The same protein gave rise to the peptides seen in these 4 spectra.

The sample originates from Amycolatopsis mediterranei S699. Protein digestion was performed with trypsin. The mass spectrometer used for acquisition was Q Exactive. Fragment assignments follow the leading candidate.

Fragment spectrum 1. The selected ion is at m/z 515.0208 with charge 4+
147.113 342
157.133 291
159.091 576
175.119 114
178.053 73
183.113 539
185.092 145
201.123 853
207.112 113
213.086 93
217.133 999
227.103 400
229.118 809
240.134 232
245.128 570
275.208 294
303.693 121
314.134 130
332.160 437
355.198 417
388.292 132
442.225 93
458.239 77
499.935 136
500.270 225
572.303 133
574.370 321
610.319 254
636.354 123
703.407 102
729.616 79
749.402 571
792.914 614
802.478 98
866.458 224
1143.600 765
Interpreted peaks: 147.113: y1+, 275.208: y2+, 388.292: y3+, 574.370: y4+, 703.407: y5+, 802.478: y6+, 1143.600: y9+, 572.303: y9++, 636.354: y10++, 749.402: y12++, 499.935: y12+++, 792.914: y13++, 866.458: y14++, 610.319: y15+++, 229.118: b2+, 201.123: a2+, 185.092: internal SP, 213.086: internal DP, 217.133: internal PF-CO, 227.103: internal PE, 245.128: internal PF, 314.134: internal SPE, 332.160: internal PFS, 355.198: internal PEK, 442.225: internal SPEK, 159.091: W immonium, 500.270: y12+++ isotope
Candidates, best first:
1. LDPFSPEKPEDVEWLKK (0.99)

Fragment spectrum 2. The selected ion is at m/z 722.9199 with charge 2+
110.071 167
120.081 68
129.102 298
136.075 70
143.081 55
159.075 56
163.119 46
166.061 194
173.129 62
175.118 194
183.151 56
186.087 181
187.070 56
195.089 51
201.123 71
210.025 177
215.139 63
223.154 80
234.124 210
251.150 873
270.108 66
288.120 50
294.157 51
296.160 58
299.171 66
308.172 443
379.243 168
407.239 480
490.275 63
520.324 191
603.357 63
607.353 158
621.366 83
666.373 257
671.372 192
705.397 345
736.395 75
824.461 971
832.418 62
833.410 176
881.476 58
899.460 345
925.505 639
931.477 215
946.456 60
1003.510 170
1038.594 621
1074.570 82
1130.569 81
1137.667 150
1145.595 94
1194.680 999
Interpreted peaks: 175.118: y1+, 824.461: y8+, 925.505: y9+, 1038.594: y10+, 1137.667: y11+, 1194.680: y12+, 666.373: y13++, 251.150: b2+, 308.172: b3+, 407.239: b4+, 520.324: b5+, 621.366: b6+, 603.357: b6-H2O+, 223.154: a2+, 379.243: a4+, 195.089: internal HG, 215.139: internal IT, 294.157: internal HGV, 110.071: H immonium
Candidates, best first:
1. LHGVITPSPSPLAR (0.99)

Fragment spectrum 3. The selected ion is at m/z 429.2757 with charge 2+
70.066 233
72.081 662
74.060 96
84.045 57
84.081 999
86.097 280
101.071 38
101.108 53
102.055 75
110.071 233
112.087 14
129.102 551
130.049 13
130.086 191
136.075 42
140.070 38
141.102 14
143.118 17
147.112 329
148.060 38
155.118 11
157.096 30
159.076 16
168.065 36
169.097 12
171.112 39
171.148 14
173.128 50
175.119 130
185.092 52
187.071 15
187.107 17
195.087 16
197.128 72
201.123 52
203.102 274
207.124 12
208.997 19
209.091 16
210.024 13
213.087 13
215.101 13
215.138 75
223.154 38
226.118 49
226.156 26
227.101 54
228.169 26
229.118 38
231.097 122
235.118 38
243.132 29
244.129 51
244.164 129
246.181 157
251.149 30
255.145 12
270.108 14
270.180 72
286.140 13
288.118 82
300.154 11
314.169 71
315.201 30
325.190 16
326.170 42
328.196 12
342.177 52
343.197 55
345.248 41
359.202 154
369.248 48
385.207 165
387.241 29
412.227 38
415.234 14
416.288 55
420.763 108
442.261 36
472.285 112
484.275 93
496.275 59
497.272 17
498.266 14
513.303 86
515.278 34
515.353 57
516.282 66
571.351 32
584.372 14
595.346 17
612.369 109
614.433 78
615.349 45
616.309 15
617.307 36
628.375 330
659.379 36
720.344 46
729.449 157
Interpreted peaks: 147.112: y1+, 246.181: y2+, 345.248: y3+, 416.288: y4+, 515.353: y5+, 729.449: y7+, 244.129: b2+, 343.197: b3+, 442.261: b4+, 513.303: b5+, 612.369: b6+, 129.102: y1-H2O+, 130.086: y1-NH3+, 228.169: y2-H2O+, 226.118: b2-H2O+, 227.101: b2-NH3+, 325.190: b3-H2O+, 326.170: b3-NH3+, 496.275: b5-NH3+, 595.346: b6-NH3+, 101.108: a1+, 315.201: a3+, 584.372: a6+, 420.763: prec-NH3++, 270.180: internal VVA, 314.169: internal DVV, 369.248: internal VVAV, 385.207: internal DVVA, 72.081: V immonium, 84.081: K-NH3 immonium
Candidates, best first:
1. KDVVAVVK (0.99)
Apparently also in the isolation window: TEGVIPSR (2+, m/z 429.74): 175.119: y1+, 231.097: b2+, 288.118: b3+, 359.202: y3+, 472.285: y4+, 571.351: y5+, 628.375: y6+

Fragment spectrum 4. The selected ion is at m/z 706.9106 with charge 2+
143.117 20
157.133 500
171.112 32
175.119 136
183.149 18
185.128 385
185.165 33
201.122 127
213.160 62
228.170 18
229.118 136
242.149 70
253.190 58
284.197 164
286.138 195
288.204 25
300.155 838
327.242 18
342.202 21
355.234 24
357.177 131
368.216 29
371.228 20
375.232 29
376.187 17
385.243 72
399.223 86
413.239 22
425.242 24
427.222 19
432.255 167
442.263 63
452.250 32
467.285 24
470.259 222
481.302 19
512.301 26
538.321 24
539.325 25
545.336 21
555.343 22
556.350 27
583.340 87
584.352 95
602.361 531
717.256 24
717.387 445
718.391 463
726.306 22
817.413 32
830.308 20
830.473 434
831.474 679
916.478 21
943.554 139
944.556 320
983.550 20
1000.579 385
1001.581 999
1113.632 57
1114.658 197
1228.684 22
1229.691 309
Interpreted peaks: 175.119: y1+, 288.204: y2+, 375.232: y3+, 432.255: y4+, 545.336: y5+, 602.361: y6+, 717.387: y7+, 830.473: y8+, 943.554: y9+, 1000.579: y10+, 1228.684: y12+, 185.128: b2+, 300.155: b3+, 413.239: b4+, 470.259: b5+, 583.340: b6+, 584.352: y6-H2O+, 983.550: y10-NH3+, 452.250: b5-H2O+, 157.133: a2+, 385.243: a4+, 442.263: a5+, 143.117: internal LG-CO, 171.112: internal LG, 201.122: internal SL, 229.118: internal LD, 284.197: internal LGL, 286.138: internal DLG, 342.202: internal LDL, 371.228: internal LGSL, 399.223: internal LDLG
Candidates, best first:
1. ALDLGLIDGLGSLR (0.99)

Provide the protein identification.
Serine protease (RAM_00670, A0A9R0NQ85).

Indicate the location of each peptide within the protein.
KDVVAVVK (9-16), LHGVITPSPSPLAR (17-30), LDPFSPEKPEDVEWLKK (151-167), ALDLGLIDGLGSLR (205-218).

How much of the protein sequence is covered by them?
Coverage 20% (53/269 residues).